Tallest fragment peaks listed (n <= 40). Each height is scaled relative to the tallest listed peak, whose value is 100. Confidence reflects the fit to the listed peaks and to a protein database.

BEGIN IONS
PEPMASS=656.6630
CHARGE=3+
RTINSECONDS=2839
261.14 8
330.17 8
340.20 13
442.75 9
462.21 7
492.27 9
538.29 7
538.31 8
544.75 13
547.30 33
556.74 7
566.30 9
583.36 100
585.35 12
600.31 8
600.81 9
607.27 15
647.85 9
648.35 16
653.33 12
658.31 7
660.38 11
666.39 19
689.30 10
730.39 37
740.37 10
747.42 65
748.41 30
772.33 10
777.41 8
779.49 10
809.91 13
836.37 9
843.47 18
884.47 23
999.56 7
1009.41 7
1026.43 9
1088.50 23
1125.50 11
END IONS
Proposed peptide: WFQQTYDGVIM[+15.9949]PGGKPK
Estimated probability: 0.90
Molecular formula: C91H134N22O25S; Calculated monoisotopic mass: 1966.9611 Da; Precursor mass error: +3.1 ppm; Bonds covered: 6 of 16; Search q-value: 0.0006; Measured neutral mass: 1966.967 Da
Peak identities:
340.20  int PGGK
462.21  b3+
583.36  y6+
666.39  y7-CH4SO+
730.39  y7+
836.37  b6-H2O+
843.47  y8+
999.56  y10+
1009.41  b8-NH3+
1026.43  b8+
1125.50  b9+

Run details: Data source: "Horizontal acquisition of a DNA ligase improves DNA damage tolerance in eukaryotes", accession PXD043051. The sample derives from Adineta vaga. The sample: material: whole animal soluble protein extract. Enzyme used for proteolysis: trypsin. Measured on timsTOF Pro.